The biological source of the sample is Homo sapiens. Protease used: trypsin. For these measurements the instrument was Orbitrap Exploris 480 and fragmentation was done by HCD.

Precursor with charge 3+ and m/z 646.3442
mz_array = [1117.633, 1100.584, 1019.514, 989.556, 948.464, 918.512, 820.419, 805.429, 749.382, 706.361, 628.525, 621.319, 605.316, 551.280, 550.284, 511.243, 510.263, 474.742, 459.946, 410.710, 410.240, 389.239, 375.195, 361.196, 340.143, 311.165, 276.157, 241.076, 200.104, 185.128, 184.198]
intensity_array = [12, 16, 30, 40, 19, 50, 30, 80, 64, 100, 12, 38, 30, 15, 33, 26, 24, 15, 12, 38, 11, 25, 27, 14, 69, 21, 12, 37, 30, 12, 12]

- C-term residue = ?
  That is lysine (K).

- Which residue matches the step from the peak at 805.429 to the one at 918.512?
  The difference is 113.083, which corresponds to leucine or isoleucine (L/I), residue mass 113.084.

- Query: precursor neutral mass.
  That works out to 1936.011 Da: (m/z − 1.00728) × 3.

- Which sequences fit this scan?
  - CHVPLAQAQALVTSELEK | 0.99

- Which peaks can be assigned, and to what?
  276.157: y2
389.239: y3
605.316: y5
706.361: y6
805.429: y7
918.512: y8
989.556: y9
241.076: b2
340.143: b3
550.284: b5
621.319: b6
311.165: b6 2+
749.382: b7
375.195: b7 2+
820.419: b8
410.710: b8 2+
948.464: b9
474.742: b9 2+
1019.514: b10
510.263: b10 2+
1100.584: y10-NH3
185.128: int(LA)
200.104: int(AQ)
410.240: int(PLAQ)